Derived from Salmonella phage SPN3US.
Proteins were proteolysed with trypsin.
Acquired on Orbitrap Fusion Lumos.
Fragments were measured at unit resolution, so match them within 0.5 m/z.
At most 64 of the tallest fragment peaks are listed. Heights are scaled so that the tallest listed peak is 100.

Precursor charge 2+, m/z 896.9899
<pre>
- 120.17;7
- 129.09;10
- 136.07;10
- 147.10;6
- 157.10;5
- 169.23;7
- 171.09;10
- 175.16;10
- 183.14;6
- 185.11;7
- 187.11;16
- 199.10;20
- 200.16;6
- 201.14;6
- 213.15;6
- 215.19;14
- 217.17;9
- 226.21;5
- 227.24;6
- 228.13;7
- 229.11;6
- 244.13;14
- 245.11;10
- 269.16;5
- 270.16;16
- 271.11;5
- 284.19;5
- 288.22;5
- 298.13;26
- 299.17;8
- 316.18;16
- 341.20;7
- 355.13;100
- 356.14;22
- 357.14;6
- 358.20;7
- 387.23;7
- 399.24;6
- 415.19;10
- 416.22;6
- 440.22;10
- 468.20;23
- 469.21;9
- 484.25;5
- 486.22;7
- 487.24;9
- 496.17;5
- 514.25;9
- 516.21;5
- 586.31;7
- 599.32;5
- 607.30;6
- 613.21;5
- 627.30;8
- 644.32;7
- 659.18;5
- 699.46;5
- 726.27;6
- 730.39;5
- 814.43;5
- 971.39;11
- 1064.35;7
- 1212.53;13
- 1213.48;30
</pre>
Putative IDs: {"[Delta:H(2)C(2)]-DGVGLLPTSLDIVENPK": 0.90}
Mods: an acetaldehyde adduct on the N-terminus | Precursor error: +1.9 ppm | Bond coverage: 12 of 16 | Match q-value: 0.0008 | Measured neutral mass: 1791.965 Da | Order not shown by the fragments: D1-G2, P7-L10
Matched peaks:
y1-18: 129.09
y1: 147.10
a2: 171.09
b2: 199.10
y2-18: 226.21
y2: 244.13
a3: 270.16
b3: 298.13
y3-17: 341.20
b4: 355.13
b4 iso1: 356.14
y3: 358.20
a5: 440.22
b5: 468.20
y4: 487.24
y5: 586.31
y6: 699.46
y7: 814.43
y11: 1212.53